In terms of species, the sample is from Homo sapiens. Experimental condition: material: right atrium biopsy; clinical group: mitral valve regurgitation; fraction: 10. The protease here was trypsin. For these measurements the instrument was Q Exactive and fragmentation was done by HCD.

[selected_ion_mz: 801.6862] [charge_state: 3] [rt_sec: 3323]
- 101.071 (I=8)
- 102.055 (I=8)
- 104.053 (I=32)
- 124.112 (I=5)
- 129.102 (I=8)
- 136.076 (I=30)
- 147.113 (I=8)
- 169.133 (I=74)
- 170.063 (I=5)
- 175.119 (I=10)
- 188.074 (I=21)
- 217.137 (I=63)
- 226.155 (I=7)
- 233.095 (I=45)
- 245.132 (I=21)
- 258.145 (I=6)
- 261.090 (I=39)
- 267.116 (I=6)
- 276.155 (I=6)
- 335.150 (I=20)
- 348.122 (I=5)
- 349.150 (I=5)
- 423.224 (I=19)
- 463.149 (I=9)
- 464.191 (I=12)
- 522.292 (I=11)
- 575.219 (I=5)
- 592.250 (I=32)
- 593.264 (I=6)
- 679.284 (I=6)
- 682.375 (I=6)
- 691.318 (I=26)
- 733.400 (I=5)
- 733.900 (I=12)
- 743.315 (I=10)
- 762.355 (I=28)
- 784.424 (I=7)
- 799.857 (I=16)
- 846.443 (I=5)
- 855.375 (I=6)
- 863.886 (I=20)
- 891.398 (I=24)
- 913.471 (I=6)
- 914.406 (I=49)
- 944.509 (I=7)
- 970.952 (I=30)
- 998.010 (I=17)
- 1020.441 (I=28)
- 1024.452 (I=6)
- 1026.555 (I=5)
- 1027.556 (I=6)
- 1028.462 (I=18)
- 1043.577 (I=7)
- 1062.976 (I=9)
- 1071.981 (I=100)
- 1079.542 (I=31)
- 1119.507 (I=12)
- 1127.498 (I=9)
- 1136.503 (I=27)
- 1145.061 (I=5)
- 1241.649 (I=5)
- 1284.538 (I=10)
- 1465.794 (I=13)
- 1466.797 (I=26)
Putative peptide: MESDLTQLQSEVEEAVQEC(+57.02)R, carrying a sodium ion in place of a proton (+21.982 Da) at an undetermined site
Confidence: 90%
Protein match: Myosin-6 (MYH6, P13533) | Protein positions: 1732-1751
Annotation:
  175.119 y(1)
  335.150 y(2)
  464.191 y(3)
  592.250 y(4)
  691.318 y(5)
  762.355 y(6)
  891.398 y(7)
  1020.441 y(8)
  1119.507 y(9)
  679.284 y(11)++
  743.315 y(12)++
  799.857 y(13)++
  863.886 y(14)++
  914.406 y(15)++
  970.952 y(16)++
  1028.462 y(17)++
  1071.981 y(18)++
  1136.503 y(19)++
  261.090 b(2)
  348.122 b(3)
  463.149 b(4)
  1284.538 b(11)
  575.219 y(4)-NH3
  855.375 y(14)-NH3++
  1062.976 y(18)-H2O++
  1127.498 y(19)-H2O++
  233.095 a(2)
  101.071 Imm-Q
  102.055 Imm-E
  104.053 Imm-M